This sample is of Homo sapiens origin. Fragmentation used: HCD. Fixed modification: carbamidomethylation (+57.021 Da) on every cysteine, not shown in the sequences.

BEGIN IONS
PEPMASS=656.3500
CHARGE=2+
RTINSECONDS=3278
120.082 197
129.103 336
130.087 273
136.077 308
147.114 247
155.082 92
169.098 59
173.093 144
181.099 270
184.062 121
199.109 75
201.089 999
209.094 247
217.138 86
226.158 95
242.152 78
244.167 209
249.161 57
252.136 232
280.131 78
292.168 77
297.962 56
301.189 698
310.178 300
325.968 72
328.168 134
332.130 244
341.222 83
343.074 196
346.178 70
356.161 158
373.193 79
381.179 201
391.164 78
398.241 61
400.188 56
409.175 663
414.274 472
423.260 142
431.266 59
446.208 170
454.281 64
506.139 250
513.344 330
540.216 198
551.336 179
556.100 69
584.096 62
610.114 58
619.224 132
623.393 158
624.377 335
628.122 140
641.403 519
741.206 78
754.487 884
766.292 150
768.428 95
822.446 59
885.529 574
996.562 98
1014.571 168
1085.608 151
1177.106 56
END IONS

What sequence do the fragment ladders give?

From precursor m/z 656.3500 and charge 2+, the neutral mass comes to 1310.685 Da.

y ladder from the C-terminus, baseline water + proton = 19.018:
y1 147.114: +128.096 = K
y2 244.167: +97.053 = P
y3 301.189: +57.022 = G
y4 414.274: +113.085 = L/I
y5 513.344: +99.070 = V
y6 641.403: +128.059 = Q
y7 754.487: +113.084 = L/I
y8 885.529: +131.042 = M
y9 1014.571: +129.042 = E
y10 1085.608: +71.037 = A
Gap between the last y ion and the whole peptide (MH+): 226.08 = possibly E + P

Together the steps give [gap 226.08]AEMLQVLGPK, with each open stretch written as its mass. Leu and Ile weigh the same, so both are written L.

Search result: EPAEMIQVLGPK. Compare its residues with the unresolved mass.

The gap of 226.08 is EP, calculated 226.095.
Whole peptide: calculated 1310.690 Da, measured 1310.685.

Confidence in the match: 0.90
Ion assignments: 129.103 = y1-H2O; 130.087 = y1-NH3; 147.114 = y1; 155.082 = internal GP; 169.098 = internal PA; 173.093 = internal AE-CO; 199.109 = a2; 201.089 = internal AE; 209.094 = b2-H2O; 226.158 = y2-H2O; 242.152 = internal IQ; 244.167 = y2; 280.131 = b3-H2O; 301.189 = y3; 332.130 = internal AEM; 341.222 = internal IQV; 373.193 = internal MIQ; 398.241 = internal QVLG; 409.175 = b4-H2O; 414.274 = y4; 513.344 = y5; 540.216 = b5-H2O; 624.377 = y6-NH3; 641.403 = y6; 754.487 = y7; 885.529 = y8; 996.562 = y9-H2O; 1014.571 = y9; 1085.608 = y10